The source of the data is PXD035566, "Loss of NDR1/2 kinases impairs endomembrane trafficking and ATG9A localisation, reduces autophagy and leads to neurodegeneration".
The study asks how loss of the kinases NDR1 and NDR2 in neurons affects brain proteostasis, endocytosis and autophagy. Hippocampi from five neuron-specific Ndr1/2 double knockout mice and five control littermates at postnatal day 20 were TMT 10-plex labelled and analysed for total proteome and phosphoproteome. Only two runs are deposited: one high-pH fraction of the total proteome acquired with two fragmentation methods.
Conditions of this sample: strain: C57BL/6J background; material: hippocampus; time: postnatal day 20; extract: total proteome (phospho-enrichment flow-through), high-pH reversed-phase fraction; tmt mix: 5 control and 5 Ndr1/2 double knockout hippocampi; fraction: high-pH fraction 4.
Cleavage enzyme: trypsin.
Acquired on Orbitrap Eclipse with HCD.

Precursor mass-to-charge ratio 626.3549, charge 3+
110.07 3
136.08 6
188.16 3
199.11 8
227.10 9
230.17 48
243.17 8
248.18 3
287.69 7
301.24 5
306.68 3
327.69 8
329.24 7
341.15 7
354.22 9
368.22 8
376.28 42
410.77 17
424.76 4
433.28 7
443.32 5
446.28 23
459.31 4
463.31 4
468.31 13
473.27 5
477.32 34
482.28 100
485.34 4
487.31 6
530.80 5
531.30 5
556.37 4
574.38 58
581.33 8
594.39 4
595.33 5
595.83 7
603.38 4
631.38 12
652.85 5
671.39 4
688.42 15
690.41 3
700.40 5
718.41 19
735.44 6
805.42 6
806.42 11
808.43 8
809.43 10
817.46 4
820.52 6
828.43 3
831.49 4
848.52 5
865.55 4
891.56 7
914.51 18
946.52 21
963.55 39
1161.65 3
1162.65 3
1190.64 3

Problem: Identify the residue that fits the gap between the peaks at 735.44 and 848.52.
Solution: The spacing of 113.08 matches leucine or isoleucine (L/I), whose residue mass is 113.08.

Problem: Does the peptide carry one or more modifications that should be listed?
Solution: Yes. Modification(s): a TMT 6/10/11-plex tag on the N-terminus and a TMT 6/10/11-plex tag on K12.

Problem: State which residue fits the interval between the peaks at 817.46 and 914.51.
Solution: A residue mass of 97.05, that of proline (P), matches the observed gap of 97.05.

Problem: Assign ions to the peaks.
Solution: 136.08 is Y immonium; 199.11 is int PT; 227.10 is int PE; 230.17 is tag ion; 243.17 is b2²⁺; 287.69 is y3²⁺; 301.24 is a1; 329.24 is b1; 341.15 is int PEN; 368.22 is b4²⁺; 376.28 is y1; 424.76 is b5²⁺; 459.31 is y2-H2O; 468.31 is b2-NH3; 473.27 is b6-H2O²⁺; 477.32 is y2; 482.28 is b6²⁺; 485.34 is b2; 530.80 is b7²⁺; 531.30 is b7²⁺+i; 556.37 is y3-H2O; 574.38 is y3; 595.33 is b8²⁺; 595.83 is b8²⁺+i; 631.38 is b3-NH3; 671.39 is y4-NH3; 688.42 is y4; 718.41 is b4-NH3; 735.44 is b4; 817.46 is y5; 820.52 is a5; 831.49 is b5-NH3; 848.52 is b5; 914.51 is y6; 946.52 is b6-NH3; 963.55 is b6

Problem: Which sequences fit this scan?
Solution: [+229.1629]-VRYSLDPENPTK[+229.1629] [99%]

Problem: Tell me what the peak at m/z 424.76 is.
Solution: Ion b5²⁺ is the peak at m/z 424.76: the first 5 residues (VRYSL), charge 2+.

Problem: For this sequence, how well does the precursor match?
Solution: Theoretical m/z 626.3559; mass error -1.7 ppm.

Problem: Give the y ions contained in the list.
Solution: y1, y2, y3, y4, y5 and y6.